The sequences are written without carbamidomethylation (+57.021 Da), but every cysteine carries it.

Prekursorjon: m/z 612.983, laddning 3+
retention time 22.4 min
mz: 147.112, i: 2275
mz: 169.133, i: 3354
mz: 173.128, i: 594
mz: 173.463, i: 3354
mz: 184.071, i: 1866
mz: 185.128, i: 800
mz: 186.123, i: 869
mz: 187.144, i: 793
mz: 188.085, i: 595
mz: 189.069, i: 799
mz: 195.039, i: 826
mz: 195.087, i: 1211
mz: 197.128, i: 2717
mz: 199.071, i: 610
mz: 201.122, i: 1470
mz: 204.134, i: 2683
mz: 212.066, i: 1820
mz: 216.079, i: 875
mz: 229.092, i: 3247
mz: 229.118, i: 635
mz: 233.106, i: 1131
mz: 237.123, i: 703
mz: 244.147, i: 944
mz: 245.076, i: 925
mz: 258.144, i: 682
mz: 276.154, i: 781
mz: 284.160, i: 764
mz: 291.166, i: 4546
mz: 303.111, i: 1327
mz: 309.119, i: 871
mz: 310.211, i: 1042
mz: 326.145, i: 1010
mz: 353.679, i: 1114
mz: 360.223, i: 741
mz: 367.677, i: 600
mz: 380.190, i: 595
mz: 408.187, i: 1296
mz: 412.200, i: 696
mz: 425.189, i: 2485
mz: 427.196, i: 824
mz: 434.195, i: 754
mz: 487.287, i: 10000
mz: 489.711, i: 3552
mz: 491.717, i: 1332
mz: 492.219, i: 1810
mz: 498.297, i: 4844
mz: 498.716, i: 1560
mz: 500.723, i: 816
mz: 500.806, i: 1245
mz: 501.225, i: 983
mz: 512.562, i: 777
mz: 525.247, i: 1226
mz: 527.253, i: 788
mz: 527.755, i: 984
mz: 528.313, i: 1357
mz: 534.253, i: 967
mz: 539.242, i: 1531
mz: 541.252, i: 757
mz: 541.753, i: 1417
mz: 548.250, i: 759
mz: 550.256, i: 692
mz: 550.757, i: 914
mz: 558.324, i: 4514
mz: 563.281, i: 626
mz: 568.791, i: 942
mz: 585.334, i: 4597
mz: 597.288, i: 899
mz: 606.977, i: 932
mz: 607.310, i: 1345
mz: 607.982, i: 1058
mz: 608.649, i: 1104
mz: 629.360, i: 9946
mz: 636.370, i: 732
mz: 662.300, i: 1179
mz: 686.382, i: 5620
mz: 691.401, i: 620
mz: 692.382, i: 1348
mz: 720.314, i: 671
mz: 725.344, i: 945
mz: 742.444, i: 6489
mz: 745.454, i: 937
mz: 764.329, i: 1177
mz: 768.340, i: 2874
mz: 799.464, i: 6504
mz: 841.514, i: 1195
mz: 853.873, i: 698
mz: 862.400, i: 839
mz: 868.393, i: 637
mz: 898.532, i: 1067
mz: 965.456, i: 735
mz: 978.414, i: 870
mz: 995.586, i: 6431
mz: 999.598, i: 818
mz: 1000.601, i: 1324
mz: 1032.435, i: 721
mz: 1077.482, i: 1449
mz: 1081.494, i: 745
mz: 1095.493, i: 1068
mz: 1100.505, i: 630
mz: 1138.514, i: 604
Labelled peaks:
- 487.287: y5
- 629.360: y7
- 742.444: y8
- 291.166: y3
- 558.324: y6
- 489.711: b8-H2O²⁺
- 204.134: y2
- 425.189: b7-H2O²⁺
- 147.112: y1
- 498.716: b8²⁺
- 539.242: b9-H2O²⁺
- 1077.482: b9-H2O
- 607.310: precursor-NH3³⁺
- 841.514: y9
- 1095.493: b9
- 244.147: y5²⁺
- 606.977: precursor-H2O³⁺
- 245.076: b2
- 597.288: b5-H2O
- 978.414: b8-H2O
- 186.123: y2-H2O
- 284.160: internal PVS
- 548.250: b9²⁺
- 434.195: b7²⁺
- 367.677: b6-H2O²⁺
- 380.190: internal ELH
Best candidate: EDKELHDEVIAAPVSGK
Estimated probability: 99%
Next best: none
Elemental formula: C79H129N21O29
Theoretical neutral mass: 1835.9265 Da
Explained intensity: 38%
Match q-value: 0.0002
Measured neutral mass: 1835.927 Da

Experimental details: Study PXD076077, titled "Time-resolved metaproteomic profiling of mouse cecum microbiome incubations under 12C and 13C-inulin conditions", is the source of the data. The protease here was trypsin. Acquired on Orbitrap Fusion with HCD.